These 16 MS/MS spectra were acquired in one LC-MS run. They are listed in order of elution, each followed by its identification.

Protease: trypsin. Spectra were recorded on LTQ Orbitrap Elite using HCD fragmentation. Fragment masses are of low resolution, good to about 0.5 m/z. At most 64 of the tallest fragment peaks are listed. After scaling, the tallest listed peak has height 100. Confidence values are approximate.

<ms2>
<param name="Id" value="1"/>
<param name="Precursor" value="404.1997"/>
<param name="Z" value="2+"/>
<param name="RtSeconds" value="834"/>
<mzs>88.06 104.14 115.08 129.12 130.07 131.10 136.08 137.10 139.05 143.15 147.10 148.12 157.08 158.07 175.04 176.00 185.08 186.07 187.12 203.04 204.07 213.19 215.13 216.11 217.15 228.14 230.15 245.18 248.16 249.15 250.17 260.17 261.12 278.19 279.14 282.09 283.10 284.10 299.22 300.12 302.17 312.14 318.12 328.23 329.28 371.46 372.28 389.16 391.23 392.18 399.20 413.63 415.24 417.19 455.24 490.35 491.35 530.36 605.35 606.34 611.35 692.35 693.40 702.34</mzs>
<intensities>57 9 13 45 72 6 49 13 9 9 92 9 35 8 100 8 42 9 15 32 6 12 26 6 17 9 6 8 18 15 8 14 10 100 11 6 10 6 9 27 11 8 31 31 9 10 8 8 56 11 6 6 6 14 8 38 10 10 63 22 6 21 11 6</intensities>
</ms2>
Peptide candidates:
- DSDVIMK: 0.99
Mass error: +0.5 ppm
Cleavages seen: 6 of 6
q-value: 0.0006
Organism: Ruminiclostridium cellulolyticum
Order taken from the database: none
Annotation: 88.06 is a1 | 104.14 is imm M | 129.12 is y1-H2O | 147.10 is y1 | 175.04 is a2 | 185.08 is b2-H2O | 203.04 is b2 | 260.17 is y2-H2O | 278.19 is y2 | 300.12 is b3-H2O | 318.12 is b3 | 389.16 is a4 | 391.23 is y3 | 392.18 is y3 M+1 | 399.20 is b4-H2O | 417.19 is b4 | 490.35 is y4 | 491.35 is y4 M+1 | 530.36 is b5 | 605.35 is y5 | 606.34 is y5 M+1 | 692.35 is y6 | 693.40 is y6 M+1

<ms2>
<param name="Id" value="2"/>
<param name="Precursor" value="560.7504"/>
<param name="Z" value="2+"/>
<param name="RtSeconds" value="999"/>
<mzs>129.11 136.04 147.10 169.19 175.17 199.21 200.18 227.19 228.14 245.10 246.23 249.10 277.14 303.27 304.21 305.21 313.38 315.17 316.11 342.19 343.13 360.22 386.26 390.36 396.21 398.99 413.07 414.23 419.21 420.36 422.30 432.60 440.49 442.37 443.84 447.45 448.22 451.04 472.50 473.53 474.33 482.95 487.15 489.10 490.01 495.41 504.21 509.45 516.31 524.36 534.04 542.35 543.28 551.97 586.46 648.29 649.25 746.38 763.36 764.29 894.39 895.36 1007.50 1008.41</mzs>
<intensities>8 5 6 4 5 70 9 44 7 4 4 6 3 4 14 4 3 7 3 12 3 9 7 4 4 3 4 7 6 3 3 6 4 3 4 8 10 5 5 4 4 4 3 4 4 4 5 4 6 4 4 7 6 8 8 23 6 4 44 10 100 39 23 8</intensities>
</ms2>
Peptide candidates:
- ILMDNDDER: 0.99
Mass error: -0.3 ppm
Cleavages seen: 7 of 8
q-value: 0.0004
Organism: Methanothrix soehngenii
Order taken from the database: N5-D6
Annotation: 175.17 is y1 | 199.21 is a2 | 227.19 is b2 | 304.21 is y2 | 419.21 is y3 | 504.21 is y8++ | 516.31 is y4-H2O | 648.29 is y5 | 649.25 is y5 M+1 | 746.38 is y6-NH3 | 763.36 is y6 | 764.29 is y6 M+1 | 894.39 is y7 | 895.36 is y7 M+1 | 1007.50 is y8 | 1008.41 is y8 M+1

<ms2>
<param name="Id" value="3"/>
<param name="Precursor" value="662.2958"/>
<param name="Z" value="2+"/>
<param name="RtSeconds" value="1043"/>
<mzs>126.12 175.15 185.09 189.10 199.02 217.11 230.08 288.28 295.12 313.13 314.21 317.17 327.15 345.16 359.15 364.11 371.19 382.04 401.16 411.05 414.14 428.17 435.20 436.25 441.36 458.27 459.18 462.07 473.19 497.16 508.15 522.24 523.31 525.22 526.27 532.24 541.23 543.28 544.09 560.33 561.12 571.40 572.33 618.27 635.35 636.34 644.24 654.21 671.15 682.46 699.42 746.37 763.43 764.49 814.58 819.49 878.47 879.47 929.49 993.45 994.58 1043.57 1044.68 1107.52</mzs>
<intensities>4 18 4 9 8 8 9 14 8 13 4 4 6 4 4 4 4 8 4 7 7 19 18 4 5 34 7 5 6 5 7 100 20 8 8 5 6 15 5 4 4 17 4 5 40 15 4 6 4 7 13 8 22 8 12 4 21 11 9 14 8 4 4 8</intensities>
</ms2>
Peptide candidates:
- ESNDDQISM(+15.99)IR: 0.99
Mass error: -0.1 ppm
Cleavages seen: 9 of 10
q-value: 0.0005
Organism: Ruminiclostridium cellulolyticum
Order taken from the database: E1-S2
Annotation: 175.15 is y1 | 189.10 is a2 | 199.02 is b2-H2O | 217.11 is b2 | 288.28 is y2 | 313.13 is b3-H2O | 428.17 is b4-H2O | 435.20 is y3 | 436.25 is y3 M+1 | 522.24 is y4 | 523.31 is y4 M+1 | 543.28 is b5-H2O | 618.27 is y5-NH3 | 635.35 is y5 | 636.34 is y5 M+1 | 671.15 is b6-H2O | 746.37 is y6-NH3 | 763.43 is y6 | 764.49 is y6 M+1 | 878.47 is y7 | 879.47 is y7 M+1 | 993.45 is y8 | 994.58 is y8 M+1 | 1107.52 is y9

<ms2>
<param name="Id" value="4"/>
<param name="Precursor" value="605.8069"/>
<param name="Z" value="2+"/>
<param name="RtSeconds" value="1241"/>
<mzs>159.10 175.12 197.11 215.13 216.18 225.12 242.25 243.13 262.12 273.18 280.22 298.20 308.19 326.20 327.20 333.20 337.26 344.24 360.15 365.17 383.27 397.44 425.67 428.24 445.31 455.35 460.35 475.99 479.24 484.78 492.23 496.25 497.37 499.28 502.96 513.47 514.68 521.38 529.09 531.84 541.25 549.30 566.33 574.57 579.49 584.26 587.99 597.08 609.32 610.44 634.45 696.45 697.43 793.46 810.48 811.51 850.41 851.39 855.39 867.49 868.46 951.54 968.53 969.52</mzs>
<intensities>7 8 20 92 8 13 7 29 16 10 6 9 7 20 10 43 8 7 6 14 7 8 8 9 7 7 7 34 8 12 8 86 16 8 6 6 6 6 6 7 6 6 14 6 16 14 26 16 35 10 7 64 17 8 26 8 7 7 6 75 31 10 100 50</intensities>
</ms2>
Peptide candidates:
- ELTGNSLYASR: 0.99
Mass error: +0.2 ppm
Cleavages seen: 10 of 10
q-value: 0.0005
Organism: Ruminiclostridium cellulolyticum
Order taken from the database: none
Annotation: 175.12 is y1 | 215.13 is a2 | 225.12 is b2-H2O | 243.13 is b2 | 262.12 is y2 | 326.20 is b3-H2O | 333.20 is y3 | 344.24 is b3 | 383.27 is b4-H2O | 479.24 is y4-NH3 | 484.78 is y9++ | 496.25 is y4 | 497.37 is y4 M+1 | 541.25 is y10++ | 584.26 is b6-H2O | 597.08 is p-H2O++ | 609.32 is y5 | 610.44 is y5 M+1 | 696.45 is y6 | 697.43 is y6 M+1 | 793.46 is y7-NH3 | 810.48 is y7 | 811.51 is y7 M+1 | 867.49 is y8 | 868.46 is y8 M+1 | 951.54 is y9-NH3 | 968.53 is y9 | 969.52 is y9 M+1

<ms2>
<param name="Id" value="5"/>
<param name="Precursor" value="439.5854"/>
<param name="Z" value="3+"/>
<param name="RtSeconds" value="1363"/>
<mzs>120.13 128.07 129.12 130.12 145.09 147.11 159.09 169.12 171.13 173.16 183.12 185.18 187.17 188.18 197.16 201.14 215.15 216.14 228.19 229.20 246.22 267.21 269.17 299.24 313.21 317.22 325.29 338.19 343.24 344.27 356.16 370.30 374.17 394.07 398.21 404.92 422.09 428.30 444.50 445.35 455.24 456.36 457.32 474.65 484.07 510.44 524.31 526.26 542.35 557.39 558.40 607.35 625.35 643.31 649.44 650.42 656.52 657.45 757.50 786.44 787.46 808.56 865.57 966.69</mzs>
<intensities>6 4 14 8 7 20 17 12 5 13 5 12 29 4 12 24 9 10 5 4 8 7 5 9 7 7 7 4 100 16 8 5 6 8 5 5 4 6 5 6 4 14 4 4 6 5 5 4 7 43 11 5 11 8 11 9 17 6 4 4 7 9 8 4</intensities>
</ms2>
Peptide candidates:
- VSGATGSTVTIPVK: 0.99
Mass error: -0.3 ppm
Cleavages seen: 8 of 13
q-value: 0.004
Organism: Ruminiclostridium cellulolyticum
Order taken from the database: V1-S2, G3-S7
Annotation: 129.12 is y1-H2O | 147.11 is y1 | 159.09 is a2 | 169.12 is b2-H2O | 187.17 is b2 | 216.14 is a3 | 228.19 is y2-H2O | 246.22 is y2 | 325.29 is y3-H2O | 343.24 is y3 | 398.21 is b5-H2O | 455.24 is b6-H2O | 456.36 is y4 | 457.32 is y4 M+1 | 557.39 is y5 | 558.40 is y5 M+1 | 643.31 is b8-H2O | 656.52 is y6 | 657.45 is y6 M+1 | 757.50 is y7

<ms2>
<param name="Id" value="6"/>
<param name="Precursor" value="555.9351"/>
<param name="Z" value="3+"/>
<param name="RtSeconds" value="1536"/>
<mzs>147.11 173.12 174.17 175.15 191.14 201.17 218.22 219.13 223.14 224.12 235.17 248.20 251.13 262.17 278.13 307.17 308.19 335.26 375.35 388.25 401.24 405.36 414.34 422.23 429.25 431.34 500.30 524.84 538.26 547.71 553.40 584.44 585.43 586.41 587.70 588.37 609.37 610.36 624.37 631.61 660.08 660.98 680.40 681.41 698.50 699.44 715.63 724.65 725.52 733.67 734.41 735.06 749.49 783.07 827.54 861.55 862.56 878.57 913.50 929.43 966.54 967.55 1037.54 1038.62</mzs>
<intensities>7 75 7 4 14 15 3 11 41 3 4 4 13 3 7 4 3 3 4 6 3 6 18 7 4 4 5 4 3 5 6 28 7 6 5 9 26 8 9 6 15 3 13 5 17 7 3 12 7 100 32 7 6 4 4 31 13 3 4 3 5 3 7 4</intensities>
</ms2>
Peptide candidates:
- TVFGSHADNLAMSSTK: 0.99
Mass error: +0.4 ppm
Cleavages seen: 12 of 15
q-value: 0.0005
Organism: Ruminiclostridium cellulolyticum
Order taken from the database: G4-H6, D8-N9
Annotation: 147.11 is y1 | 173.12 is a2 | 201.17 is b2 | 248.20 is y2 | 335.26 is y3 | 422.23 is y4 | 553.40 is y5 | 624.37 is y6 | 660.08 is y13++ | 724.65 is y14-H2O++ | 733.67 is y14++ | 783.07 is y15++ | 929.43 is b9 | 966.54 is y9 | 967.55 is y9 M+1 | 1037.54 is y10 | 1038.62 is y10 M+1

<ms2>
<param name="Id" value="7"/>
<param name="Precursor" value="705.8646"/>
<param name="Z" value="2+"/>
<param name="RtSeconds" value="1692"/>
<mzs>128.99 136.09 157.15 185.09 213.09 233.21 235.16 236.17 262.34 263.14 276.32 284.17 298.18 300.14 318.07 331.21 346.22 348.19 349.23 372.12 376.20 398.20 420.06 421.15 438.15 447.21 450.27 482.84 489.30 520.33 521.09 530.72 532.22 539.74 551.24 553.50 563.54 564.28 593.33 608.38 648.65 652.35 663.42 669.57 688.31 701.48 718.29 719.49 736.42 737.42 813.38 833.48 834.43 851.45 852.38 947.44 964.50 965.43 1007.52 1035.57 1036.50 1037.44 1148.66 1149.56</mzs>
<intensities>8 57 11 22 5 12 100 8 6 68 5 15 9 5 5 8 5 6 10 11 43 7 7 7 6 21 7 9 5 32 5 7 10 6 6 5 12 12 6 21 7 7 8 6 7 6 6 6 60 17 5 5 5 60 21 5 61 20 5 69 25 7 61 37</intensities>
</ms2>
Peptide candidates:
- YVLALDQGTTSSR: 0.99
Mass error: -0.3 ppm
Cleavages seen: 10 of 12
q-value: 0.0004
Order taken from the database: Y1-V2, S12-R13
Annotation: 157.15 is y1-H2O | 235.16 is a2 | 262.34 is y2 | 263.14 is b2 | 331.21 is y3-H2O | 348.19 is a3 | 349.23 is y3 | 376.20 is b3 | 447.21 is b4 | 450.27 is y4 | 482.84 is y9++ | 551.24 is y5 | 608.38 is y6 | 718.29 is y7-H2O | 736.42 is y7 | 737.42 is y7 M+1 | 833.48 is y8-H2O | 834.43 is y8-NH3 | 851.45 is y8 | 852.38 is y8 M+1 | 947.44 is y9-NH3 | 964.50 is y9 | 965.43 is y9 M+1 | 1035.57 is y10 | 1036.50 is y10 M+1 | 1148.66 is y11

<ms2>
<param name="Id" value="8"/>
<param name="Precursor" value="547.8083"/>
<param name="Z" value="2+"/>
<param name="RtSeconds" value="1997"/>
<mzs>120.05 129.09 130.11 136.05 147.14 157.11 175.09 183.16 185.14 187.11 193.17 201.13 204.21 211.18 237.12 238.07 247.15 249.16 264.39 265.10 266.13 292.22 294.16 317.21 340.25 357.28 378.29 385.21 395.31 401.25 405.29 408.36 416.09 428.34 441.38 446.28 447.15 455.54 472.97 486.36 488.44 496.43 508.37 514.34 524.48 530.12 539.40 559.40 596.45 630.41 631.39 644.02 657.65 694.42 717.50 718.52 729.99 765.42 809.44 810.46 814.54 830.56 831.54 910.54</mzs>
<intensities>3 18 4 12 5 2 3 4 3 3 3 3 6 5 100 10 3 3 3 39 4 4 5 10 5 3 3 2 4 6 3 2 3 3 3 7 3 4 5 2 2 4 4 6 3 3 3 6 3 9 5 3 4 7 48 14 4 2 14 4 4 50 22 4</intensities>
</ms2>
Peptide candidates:
- TYISAIELGK: 0.99
Mass error: +0.1 ppm
Cleavages seen: 8 of 9
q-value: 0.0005
Organism: Ruminiclostridium cellulolyticum
Order taken from the database: T1-Y2
Annotation: 129.09 is y1-H2O | 136.05 is imm Y | 147.14 is y1 | 187.11 is y2-NH3 | 204.21 is y2 | 237.12 is a2 | 247.15 is b2-H2O | 265.10 is b2 | 317.21 is y3 | 378.29 is b3 | 428.34 is y4-H2O | 446.28 is y4 | 559.40 is y5 | 630.41 is y6 | 717.50 is y7 | 718.52 is y7 M+1 | 830.56 is y8 | 831.54 is y8 M+1

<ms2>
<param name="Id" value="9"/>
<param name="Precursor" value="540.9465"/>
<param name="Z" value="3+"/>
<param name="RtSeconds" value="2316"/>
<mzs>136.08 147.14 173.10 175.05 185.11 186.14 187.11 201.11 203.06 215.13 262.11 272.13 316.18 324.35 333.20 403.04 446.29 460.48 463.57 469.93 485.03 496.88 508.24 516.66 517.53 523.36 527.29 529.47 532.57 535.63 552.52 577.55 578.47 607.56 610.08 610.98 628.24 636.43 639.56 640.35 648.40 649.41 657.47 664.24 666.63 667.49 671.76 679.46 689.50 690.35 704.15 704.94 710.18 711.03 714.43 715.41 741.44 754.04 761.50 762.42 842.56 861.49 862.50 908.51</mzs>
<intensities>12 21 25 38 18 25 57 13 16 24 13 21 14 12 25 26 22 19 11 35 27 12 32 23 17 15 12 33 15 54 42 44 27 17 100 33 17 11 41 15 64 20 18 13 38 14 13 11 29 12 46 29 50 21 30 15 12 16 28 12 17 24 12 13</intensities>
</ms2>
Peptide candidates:
- DSSIDALDM(+15.99)QILKR: 0.99
Mass error: -0.7 ppm
Cleavages seen: 9 of 13
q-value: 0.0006
Organism: Ruminiclostridium cellulolyticum
Order taken from the database: D1-S2, D8-M9, I11-K13
Annotation: 175.05 is y1 | 203.06 is b2 | 262.11 is a3 | 272.13 is b3-H2O | 403.04 is b4 | 460.48 is y7++ | 516.66 is y8++ | 529.47 is y4 | 552.52 is y9++ | 610.08 is y10++ | 657.47 is y5 | 666.63 is y11++ | 710.18 is y12++

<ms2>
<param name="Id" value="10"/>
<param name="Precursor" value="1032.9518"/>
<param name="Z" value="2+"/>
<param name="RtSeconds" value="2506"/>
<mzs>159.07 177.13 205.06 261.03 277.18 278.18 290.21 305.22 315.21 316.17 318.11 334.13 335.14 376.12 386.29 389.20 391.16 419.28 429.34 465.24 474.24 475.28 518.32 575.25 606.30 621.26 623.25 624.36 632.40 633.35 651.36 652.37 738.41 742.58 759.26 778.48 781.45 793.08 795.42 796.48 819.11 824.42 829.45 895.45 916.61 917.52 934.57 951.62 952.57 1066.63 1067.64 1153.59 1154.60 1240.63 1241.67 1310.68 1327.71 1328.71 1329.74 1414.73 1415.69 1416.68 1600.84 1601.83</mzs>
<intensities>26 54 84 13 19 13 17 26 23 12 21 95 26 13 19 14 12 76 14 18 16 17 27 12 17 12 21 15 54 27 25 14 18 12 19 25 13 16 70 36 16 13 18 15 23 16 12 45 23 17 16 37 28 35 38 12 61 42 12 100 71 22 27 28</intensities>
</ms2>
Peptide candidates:
- GFEMWSSSSDGVYNVNGTK: 0.99
Mass error: -0.2 ppm
Cleavages seen: 14 of 18
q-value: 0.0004
Organism: Ruminiclostridium cellulolyticum
Order taken from the database: G1-F2, G11-V12, G17-K19
Annotation: 159.07 is imm W | 177.13 is a2 | 205.06 is b2 | 305.22 is y3 | 334.13 is b3 | 419.28 is y4 | 465.24 is b4 | 518.32 is y5 | 623.25 is a5 | 632.40 is y6 | 651.36 is b5 | 738.41 is b6 | 778.48 is y7-NH3 | 795.42 is y7 | 796.48 is y7 M+1 | 934.57 is y9-NH3 | 951.62 is y9 | 952.57 is y9 M+1 | 1066.63 is y10 | 1153.59 is y11 | 1154.60 is y11 M+1 | 1240.63 is y12 | 1310.68 is y13-NH3 | 1327.71 is y13 | 1328.71 is y13 M+1 | 1414.73 is y14 | 1415.69 is y14 M+1 | 1600.84 is y15 | 1601.83 is y15 M+1

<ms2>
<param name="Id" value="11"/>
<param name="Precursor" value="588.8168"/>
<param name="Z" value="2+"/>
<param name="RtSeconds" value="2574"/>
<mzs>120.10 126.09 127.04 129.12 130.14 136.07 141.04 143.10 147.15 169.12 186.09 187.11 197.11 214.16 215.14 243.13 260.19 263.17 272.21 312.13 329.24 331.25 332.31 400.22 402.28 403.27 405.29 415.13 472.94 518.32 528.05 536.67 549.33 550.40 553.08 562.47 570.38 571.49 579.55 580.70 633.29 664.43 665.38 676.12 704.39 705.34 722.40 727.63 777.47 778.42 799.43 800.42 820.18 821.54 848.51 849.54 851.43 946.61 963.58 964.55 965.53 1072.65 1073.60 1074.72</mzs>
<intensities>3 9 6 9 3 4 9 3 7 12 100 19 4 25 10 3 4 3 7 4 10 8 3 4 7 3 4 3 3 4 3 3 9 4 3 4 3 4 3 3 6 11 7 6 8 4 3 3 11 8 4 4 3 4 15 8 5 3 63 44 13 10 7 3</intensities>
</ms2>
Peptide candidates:
- NVDALDFAALK: 0.99
Mass error: +0.3 ppm
Cleavages seen: 9 of 10
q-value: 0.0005
Organism: Ruminiclostridium cellulolyticum
Order taken from the database: N1-V2
Annotation: 120.10 is imm F | 129.12 is y1-H2O | 147.15 is y1 | 186.09 is a2 | 197.11 is b2-NH3 | 214.16 is b2 | 243.13 is y2-NH3 | 260.19 is y2 | 312.13 is b3-NH3 | 329.24 is b3 | 331.25 is y3 | 400.22 is b4 | 402.28 is y4 | 549.33 is y5 | 550.40 is y5 M+1 | 664.43 is y6 | 777.47 is y7 | 848.51 is y8 | 849.54 is y8 M+1 | 946.61 is y9-NH3 | 963.58 is y9 | 964.55 is y9 M+1

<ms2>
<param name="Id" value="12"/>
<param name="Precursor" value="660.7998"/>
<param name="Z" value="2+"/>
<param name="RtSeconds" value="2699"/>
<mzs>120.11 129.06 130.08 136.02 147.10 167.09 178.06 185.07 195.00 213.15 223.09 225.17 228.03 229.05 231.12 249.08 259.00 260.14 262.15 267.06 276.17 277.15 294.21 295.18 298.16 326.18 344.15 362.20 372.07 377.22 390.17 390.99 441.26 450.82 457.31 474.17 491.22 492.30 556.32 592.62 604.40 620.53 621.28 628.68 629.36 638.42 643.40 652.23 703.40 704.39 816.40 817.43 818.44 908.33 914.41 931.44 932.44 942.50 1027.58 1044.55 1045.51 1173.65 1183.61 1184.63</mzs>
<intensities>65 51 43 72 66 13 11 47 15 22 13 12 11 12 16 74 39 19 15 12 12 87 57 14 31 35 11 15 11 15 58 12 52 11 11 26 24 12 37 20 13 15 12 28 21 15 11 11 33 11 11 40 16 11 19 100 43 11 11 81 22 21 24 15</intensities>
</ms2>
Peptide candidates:
- M(+15.99)EINNFDFFK: 0.99
Mass error: -0.4 ppm
Cleavages seen: 9 of 9
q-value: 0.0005
Organism: Ruminiclostridium cellulolyticum
Order taken from the database: none
Annotation: 129.06 is y1-H2O | 147.10 is y1 | 249.08 is a2 | 276.17 is y2-H2O | 277.15 is b2 | 294.21 is y2 | 362.20 is a3 | 390.17 is b3 | 390.99 is b3 M+1 | 441.26 is y3 | 556.32 is y4 | 703.40 is y5 | 704.39 is y5 M+1 | 817.43 is y6 | 818.44 is y6 M+1 | 914.41 is y7-NH3 | 931.44 is y7 | 932.44 is y7 M+1 | 1027.58 is b8 or y8-NH3 | 1044.55 is y8 | 1045.51 is y8 M+1 | 1173.65 is y9

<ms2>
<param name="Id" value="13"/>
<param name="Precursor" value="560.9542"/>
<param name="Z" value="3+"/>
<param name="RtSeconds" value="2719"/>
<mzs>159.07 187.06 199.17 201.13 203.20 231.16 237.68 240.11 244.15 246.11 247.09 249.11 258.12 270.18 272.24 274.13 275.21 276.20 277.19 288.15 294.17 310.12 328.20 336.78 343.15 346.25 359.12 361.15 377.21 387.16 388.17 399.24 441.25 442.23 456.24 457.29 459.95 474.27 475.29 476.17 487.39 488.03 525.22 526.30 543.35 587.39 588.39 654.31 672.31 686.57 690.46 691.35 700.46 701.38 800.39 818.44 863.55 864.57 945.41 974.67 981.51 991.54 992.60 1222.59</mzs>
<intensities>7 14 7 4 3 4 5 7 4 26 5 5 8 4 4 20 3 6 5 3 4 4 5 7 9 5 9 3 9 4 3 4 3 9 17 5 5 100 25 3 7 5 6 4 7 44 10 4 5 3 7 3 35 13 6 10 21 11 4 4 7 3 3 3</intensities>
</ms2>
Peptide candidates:
- SWSVTEQYLIPTEK: 0.99
Mass error: +0.1 ppm
Cleavages seen: 9 of 13
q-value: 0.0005
Organism: Ruminiclostridium cellulolyticum
Order taken from the database: S1-W2, V4-E6, E13-K14
Annotation: 159.07 is imm W | 237.68 is y4++ | 246.11 is a2 | 258.12 is y2-H2O | 274.13 is b2 | 276.20 is y2 | 294.17 is y5++ | 343.15 is b3-H2O | 361.15 is b3 | 377.21 is y3 | 442.23 is b4-H2O | 456.24 is y4-H2O | 474.27 is y4 | 475.29 is y4 M+1 | 543.35 is b5-H2O | 587.39 is y5 | 588.39 is y5 M+1 | 672.31 is b6-H2O | 690.46 is b6 | 691.35 is b6 M+1 | 700.46 is y6 | 701.38 is y6 M+1 | 800.39 is b7-H2O | 818.44 is b7 | 863.55 is y7 | 864.57 is y7 M+1 | 981.51 is b8 | 991.54 is y8

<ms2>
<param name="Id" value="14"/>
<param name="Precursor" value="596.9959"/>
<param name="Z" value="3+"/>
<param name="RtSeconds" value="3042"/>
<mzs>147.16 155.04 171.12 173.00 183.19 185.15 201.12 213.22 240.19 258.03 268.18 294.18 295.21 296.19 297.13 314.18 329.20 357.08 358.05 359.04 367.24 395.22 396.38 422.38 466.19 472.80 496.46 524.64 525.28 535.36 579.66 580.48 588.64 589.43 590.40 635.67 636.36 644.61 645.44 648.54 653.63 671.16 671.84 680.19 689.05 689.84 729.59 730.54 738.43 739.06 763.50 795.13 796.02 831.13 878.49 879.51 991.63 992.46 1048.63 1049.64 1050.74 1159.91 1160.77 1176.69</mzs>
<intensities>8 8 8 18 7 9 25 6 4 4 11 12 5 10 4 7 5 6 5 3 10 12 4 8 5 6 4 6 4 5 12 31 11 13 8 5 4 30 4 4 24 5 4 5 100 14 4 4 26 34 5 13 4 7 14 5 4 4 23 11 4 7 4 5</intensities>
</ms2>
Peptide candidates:
- EAIVAEQGLDDLLKFK: 0.99
Mass error: -0.6 ppm
Cleavages seen: 14 of 15
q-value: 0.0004
Organism: Ruminiclostridium cellulolyticum
Order taken from the database: E1-A2
Annotation: 147.16 is y1 | 183.19 is b2-H2O | 201.12 is b2 | 268.18 is y4++ | 294.18 is y2 | 296.19 is b3-H2O | 314.18 is b3 | 395.22 is b4-H2O | 396.38 is b4-H2O M+1 | 422.38 is y3 | 466.19 is b5-H2O | 496.46 is y8++ | 535.36 is y4 | 588.64 is y10++ | 644.61 is y11-H2O++ | 648.54 is y5 | 653.63 is y11++ | 689.05 is y12++ | 738.43 is y13++ | 763.50 is y6 | 795.13 is y14++ | 878.49 is y7 | 879.51 is y7 M+1 | 991.63 is y8 | 1048.63 is y9 | 1049.64 is y9 M+1 | 1176.69 is y10

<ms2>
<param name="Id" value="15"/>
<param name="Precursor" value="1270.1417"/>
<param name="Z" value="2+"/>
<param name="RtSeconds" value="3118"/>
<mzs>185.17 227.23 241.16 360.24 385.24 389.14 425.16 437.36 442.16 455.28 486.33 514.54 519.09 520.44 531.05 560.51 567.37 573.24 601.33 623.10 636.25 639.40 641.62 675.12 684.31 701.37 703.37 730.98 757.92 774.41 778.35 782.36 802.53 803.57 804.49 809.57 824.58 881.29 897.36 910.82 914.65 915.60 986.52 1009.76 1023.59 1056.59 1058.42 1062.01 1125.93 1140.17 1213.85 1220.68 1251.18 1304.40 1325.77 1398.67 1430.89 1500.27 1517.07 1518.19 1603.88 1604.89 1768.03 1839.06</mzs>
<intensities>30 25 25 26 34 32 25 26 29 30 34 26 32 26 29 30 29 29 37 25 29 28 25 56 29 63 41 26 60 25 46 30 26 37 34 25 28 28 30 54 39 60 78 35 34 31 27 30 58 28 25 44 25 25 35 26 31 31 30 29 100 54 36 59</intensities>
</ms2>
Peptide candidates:
- IETASEAAYSSSEQVALTIEQIAK: 0.90
Mass error: -0.5 ppm
Cleavages seen: 7 of 23
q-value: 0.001
Organism: Ruminiclostridium cellulolyticum
Order taken from the database: I1-Y9, S11-E13, Q14-V15, I19-K24
Annotation: 442.16 is y4-NH3 | 684.31 is b7-H2O | 701.37 is y6 | 802.53 is y7 | 915.60 is y8 | 986.52 is y9 | 1023.59 is b10 | 1140.17 is y22-H2O++ | 1213.85 is y11 | 1517.07 is y14 | 1518.19 is y14 M+1 | 1603.88 is y15 | 1604.89 is y15 M+1 | 1839.06 is b18

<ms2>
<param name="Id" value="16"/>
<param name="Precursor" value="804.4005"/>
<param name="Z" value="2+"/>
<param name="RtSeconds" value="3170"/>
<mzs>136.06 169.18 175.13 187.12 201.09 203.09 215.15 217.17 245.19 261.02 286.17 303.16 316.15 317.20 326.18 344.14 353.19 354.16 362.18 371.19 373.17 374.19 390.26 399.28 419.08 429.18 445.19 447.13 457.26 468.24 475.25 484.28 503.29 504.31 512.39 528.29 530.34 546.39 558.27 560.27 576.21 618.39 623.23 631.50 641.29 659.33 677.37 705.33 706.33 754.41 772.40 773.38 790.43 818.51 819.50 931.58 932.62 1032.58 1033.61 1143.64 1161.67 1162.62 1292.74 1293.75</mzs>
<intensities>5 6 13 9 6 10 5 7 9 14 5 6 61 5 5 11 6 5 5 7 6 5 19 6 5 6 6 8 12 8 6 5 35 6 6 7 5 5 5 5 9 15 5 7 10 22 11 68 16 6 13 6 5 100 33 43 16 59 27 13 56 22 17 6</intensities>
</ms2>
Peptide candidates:
- SDLMETIISDISQR: 0.99
Mass error: -0.5 ppm
Cleavages seen: 11 of 13
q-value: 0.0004
Organism: Ruminiclostridium cellulolyticum
Order taken from the database: S1-D2, Q13-R14
Annotation: 175.13 is y1 or a2 | 203.09 is b2 | 286.17 is y2-NH3 | 303.16 is y2 | 316.15 is b3 | 373.17 is y3-NH3 | 390.26 is y3 | 429.18 is b4-H2O | 447.13 is b4 | 503.29 is y4 | 504.31 is y4 M+1 | 558.27 is b5-H2O | 576.21 is b5 | 618.39 is y5 | 659.33 is b6-H2O | 677.37 is b6 | 705.33 is y6 | 706.33 is y6 M+1 | 772.40 is b7-H2O | 773.38 is b7-H2O M+1 | 790.43 is b7 | 818.51 is y7 | 819.50 is y7 M+1 | 931.58 is y8 | 932.62 is y8 M+1 | 1032.58 is y9 | 1033.61 is y9 M+1 | 1143.64 is y10-H2O | 1161.67 is y10 | 1162.62 is y10 M+1 | 1292.74 is y11 | 1293.75 is y11 M+1